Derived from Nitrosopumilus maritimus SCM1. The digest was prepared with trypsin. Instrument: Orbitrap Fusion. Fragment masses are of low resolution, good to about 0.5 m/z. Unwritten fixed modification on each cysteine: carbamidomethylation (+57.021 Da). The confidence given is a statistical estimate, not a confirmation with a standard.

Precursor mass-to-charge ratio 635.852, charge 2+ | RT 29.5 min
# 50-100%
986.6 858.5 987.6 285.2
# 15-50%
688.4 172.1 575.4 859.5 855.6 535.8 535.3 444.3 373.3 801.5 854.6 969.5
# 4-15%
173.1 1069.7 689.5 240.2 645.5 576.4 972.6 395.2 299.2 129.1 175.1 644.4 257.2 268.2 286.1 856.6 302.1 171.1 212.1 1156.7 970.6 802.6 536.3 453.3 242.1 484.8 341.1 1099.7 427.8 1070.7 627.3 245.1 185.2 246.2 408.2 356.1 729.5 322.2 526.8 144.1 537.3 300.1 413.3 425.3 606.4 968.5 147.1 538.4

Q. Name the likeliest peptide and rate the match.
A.
#1 NGIQGLIMAPTR, probability 0.99

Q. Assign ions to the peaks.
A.
144.1 → a(2)+
172.1 → b(2)+
175.1 → y(1)+
257.2 → a(3)+
268.2 → b(3)-NH3+
285.2 → b(3)+
356.1 → y(3)-NH3+
373.3 → y(3)+
395.2 → b(4)-H2O+
413.3 → b(4)+
444.3 → y(4)+
453.3 → b(5)-NH3+
484.8 → y(9)-H2O++
575.4 → y(5)+
576.4 → y(5)+ M+1
688.4 → y(6)+
689.5 → y(6)+ M+1
801.5 → y(7)+
802.6 → y(7)+ M+1
858.5 → y(8)+
859.5 → y(8)+ M+1
968.5 → y(9)-H2O+
969.5 → y(9)-NH3+
970.6 → y(9)-NH3+ M+1
986.6 → y(9)+
987.6 → y(9)+ M+1
1099.7 → y(10)+
1156.7 → y(11)+

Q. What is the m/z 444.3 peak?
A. The peak at m/z 444.3 is assigned to y(4)+, which represents the last 4 residues (APTR), charge 1+.

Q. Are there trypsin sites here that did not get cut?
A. No.